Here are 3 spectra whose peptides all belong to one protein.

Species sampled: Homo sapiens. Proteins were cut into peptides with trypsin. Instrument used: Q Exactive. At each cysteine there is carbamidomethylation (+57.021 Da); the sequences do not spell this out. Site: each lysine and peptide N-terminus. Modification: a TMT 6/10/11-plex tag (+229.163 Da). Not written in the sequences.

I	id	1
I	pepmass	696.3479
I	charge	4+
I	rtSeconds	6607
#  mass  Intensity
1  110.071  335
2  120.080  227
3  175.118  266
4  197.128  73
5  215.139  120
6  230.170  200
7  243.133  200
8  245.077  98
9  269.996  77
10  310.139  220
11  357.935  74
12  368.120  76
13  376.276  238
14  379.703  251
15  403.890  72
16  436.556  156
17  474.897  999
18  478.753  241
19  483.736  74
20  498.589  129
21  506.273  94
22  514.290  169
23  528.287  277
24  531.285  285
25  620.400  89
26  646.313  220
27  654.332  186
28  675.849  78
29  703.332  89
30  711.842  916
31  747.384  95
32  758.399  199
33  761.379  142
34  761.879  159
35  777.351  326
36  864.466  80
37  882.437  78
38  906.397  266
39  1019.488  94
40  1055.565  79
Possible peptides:
1. EQRDPTVHDDVLELEMDELNR (confidence 0.90)
Fragment ions: 474.897 [b10³⁺], 711.842 [b10²⁺], 110.071 [imm. H], 777.351 [y6], 531.285 [y4], 528.287 [b7²⁺], 906.397 [y7], 175.118 [y1], 379.703 [b4²⁺], 478.753 [b6²⁺], 646.313 [y5], 230.170 [intact tag], 243.133 [internal-LE], 758.399 [b4], 654.332 [b9²⁺], 761.879 [b11²⁺ M+1], 436.556 [b9³⁺], 761.379 [b11²⁺], 215.139 [internal-LE-CO], 245.077 [internal-DE], 1019.488 [y8], 703.332 [b10-NH3²⁺], 1055.565 [b7], 882.437 [b13²⁺], 368.120 [internal-HDD]

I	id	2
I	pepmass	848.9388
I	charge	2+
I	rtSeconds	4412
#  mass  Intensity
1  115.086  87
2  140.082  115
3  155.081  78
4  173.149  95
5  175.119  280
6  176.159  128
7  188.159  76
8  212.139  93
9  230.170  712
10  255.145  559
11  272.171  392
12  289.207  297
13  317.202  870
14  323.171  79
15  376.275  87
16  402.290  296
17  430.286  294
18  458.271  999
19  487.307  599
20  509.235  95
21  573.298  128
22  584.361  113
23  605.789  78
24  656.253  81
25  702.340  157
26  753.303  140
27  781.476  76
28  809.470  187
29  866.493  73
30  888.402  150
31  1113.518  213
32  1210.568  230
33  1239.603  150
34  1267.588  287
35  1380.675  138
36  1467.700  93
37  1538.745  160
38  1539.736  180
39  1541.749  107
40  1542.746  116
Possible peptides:
1. SLGPPQGEEDSVPR (confidence 0.99)
Fragment ions: 458.271 [y4], 317.202 [b1], 230.170 [intact tag], 487.307 [b3], 255.145 [y2-NH3], 272.171 [y2], 289.207 [a1], 402.290 [a2], 430.286 [b2], 1267.588 [y12], 175.119 [y1], 1210.568 [y11], 1113.518 [y10], 809.470 [b6], 702.340 [y6], 1239.603 [b10], 888.402 [y8], 1380.675 [y13], 573.298 [y5], 584.361 [b4], 509.235 [internal-PPQGE], 656.253 [internal-PQGEED], 323.171 [internal-PPQ], 155.081 [internal-GP], 605.789 [y11²⁺], 781.476 [a6], 866.493 [b7]

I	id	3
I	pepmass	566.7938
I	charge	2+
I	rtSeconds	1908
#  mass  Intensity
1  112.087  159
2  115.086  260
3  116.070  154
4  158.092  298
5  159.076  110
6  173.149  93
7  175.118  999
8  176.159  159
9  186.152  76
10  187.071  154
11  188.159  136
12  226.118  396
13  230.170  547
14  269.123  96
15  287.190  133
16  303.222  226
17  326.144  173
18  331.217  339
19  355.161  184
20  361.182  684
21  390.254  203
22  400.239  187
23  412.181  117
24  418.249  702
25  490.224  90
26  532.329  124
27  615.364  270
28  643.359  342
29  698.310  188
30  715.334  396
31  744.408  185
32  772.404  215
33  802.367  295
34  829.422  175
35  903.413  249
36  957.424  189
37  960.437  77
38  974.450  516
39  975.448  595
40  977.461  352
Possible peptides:
1. TSPQEGER (confidence 0.99)
Fragment ions: 175.118 [y1], 418.249 [b2], 361.182 [y3], 230.170 [intact tag], 715.334 [y6], 226.118 [internal-PQ], 643.359 [b4], 331.217 [b1], 158.092 [y1-NH3], 802.367 [y7], 615.364 [a4], 303.222 [a1], 772.404 [b5], 390.254 [a2], 698.310 [y6-NH3], 400.239 [b2-H2O], 744.408 [a5], 355.161 [internal-PQE], 829.422 [b6], 112.087 [imm. R-NH3], 187.071 [internal-EG], 412.181 [internal-PQEG], 159.076 [internal-EG-CO], 490.224 [y4]

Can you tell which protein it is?
DNA-dependent protein kinase catalytic subunit (PRKDC, P78527).